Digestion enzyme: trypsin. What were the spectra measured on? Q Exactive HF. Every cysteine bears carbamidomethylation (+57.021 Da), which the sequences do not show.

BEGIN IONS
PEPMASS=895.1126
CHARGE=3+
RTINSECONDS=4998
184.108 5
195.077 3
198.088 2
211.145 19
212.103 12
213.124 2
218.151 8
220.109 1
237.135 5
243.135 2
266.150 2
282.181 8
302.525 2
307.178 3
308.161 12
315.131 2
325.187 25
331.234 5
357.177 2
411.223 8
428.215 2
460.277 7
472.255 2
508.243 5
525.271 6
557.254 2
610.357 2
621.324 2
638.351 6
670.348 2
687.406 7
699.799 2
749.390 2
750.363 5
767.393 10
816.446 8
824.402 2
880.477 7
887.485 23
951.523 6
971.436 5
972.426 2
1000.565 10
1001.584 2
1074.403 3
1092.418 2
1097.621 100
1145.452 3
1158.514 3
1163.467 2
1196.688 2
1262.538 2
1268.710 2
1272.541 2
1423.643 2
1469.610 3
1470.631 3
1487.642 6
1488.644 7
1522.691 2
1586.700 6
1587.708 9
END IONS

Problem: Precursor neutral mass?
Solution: Using (m/z − 1.00728) × 3, the mass is 2682.316 Da.

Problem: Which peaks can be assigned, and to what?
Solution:
| m/z | ion |
|---|---|
| 218.151 | y2 |
| 331.234 | y3 |
| 460.277 | y4 |
| 687.406 | y6 |
| 816.446 | y7 |
| 887.485 | y8 |
| 1000.565 | y9 |
| 1097.621 | y10 |
| 1196.688 | y11 |
| 212.103 | b2 |
| 325.187 | b3 |
| 472.255 | b4 |
| 824.402 | b7 |
| 971.436 | b8 |
| 1272.541 | b10 |
| 1487.642 | b13 |
| 1586.700 | b14 |
| 195.077 | b2-NH3 |
| 307.178 | b3-H2O |
| 308.161 | b3-NH3 |
| 699.799 | b12-H2O 2+ |
| 1423.643 | b13-CH4SO |
| 1469.610 | b13-H2O |
| 1470.631 | b13-NH3 |
| 184.108 | a2 |
| 211.145 | internal-PI |
| 243.135 | internal-IE |
| 282.181 | internal-PLA |
| 315.131 | internal-AEN |
| 357.177 | internal-ENI |
| 411.223 | internal-PLAE |
| 428.215 | internal-LAEN |
| 525.271 | internal-PLAEN |
| 638.351 | internal-PLAENI |
| 1488.644 | b13 M+1 |
| 1587.708 | b14 M+1 |

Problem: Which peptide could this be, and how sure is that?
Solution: NPIFQSHM(+15.99)WDGSAVPLAENIEIAK
How sure: high

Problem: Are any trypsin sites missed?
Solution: None were missed.

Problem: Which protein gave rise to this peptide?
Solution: Fructose-bisphosphate aldolase (fba, A0A4Y4B516, Microbacterium maritypicum), residues 122 to 145 (not unique: other genes encoding it, 1).

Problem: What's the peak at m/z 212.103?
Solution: Ion: b2. m/z: 212.103. Corresponds to the first 2 residues (NP), charge 1+.